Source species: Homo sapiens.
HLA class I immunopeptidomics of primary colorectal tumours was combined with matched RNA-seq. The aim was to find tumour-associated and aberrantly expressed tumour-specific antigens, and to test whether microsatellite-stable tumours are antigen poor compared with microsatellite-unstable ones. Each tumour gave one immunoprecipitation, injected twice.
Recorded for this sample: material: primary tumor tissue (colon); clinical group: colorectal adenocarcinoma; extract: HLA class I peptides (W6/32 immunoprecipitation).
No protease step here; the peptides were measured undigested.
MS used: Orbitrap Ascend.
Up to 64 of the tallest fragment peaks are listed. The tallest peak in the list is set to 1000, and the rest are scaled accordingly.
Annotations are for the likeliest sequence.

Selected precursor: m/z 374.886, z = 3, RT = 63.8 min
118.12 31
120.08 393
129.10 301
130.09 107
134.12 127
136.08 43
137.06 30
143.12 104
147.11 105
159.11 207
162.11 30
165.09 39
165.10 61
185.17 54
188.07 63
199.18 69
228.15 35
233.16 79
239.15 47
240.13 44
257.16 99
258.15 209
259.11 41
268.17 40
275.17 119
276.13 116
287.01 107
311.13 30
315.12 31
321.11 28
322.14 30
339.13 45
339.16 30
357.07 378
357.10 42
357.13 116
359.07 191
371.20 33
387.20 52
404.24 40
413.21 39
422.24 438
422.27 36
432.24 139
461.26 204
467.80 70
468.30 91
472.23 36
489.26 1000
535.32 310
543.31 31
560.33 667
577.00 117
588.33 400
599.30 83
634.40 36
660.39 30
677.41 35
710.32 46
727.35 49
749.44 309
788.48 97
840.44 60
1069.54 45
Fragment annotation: y1 +K (147.11), y2 +Q (275.17), y3 +F (422.24), y4 +I (535.32), y4^2 (268.17), y5 +V (634.40), b2 +RA (228.15), b4 +FG (432.24), b5 +G (489.26), b6 +V (588.33), y1-18 (129.10), y1-17 (130.09), y2-18 (257.16), y2-17 (258.15), b5-17 (472.23), a4 (404.24), a5 (461.26), a6 (560.33), internal FQ (276.13), imm F (120.08)
Candidates:
* RAFGGVIFQK: very high
PTMs: none
Backbone bonds with an ion: 7 of 9
Protein: Ectonucleoside triphosphate diphosphohydrolase 2 (ENTPD2, Q9Y5L3)
Taxon: Homo sapiens
Neutral mass: 1121.636 Da